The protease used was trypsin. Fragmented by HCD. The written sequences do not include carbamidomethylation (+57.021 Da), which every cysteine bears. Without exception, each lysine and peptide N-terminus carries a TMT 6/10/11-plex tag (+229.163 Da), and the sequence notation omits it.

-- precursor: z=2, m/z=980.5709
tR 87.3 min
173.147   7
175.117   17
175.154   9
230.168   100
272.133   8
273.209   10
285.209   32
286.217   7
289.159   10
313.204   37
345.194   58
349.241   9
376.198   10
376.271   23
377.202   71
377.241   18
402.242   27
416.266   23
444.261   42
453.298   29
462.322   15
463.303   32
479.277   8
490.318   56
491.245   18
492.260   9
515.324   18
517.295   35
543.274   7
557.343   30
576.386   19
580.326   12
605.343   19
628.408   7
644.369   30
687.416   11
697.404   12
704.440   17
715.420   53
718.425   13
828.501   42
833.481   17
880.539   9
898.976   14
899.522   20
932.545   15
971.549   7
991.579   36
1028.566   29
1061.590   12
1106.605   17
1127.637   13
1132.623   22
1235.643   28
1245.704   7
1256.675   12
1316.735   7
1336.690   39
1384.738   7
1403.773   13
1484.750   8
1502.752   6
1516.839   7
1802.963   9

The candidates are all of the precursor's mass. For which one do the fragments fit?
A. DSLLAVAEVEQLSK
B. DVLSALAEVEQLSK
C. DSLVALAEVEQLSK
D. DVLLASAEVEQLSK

B: DVLSALAEVEQLSK.

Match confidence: almost certain, 99%
Fragment annotation: intact tag (230.168) | b1 (345.194) | y1 (376.271) | a2 (416.266) | b2 (444.261) | y2 (463.303) | b3 (557.343) | y3 (576.386) | b4 (644.369) | y4-NH3 (687.416) | b5-H2O (697.404) | y4 (704.440) | b5 (715.420) | b6 (828.501) | y5 (833.481) | b7 (899.522) | y6 (932.545) | prec-H2O 2+ (971.549) | b8 (1028.566) | y7 (1061.590) | b9 (1127.637) | y8 (1132.623) | y9 (1245.704) | b10 (1256.675) | y10 (1316.735) | b11 (1384.738) | y11 (1403.773) | y12 (1516.839)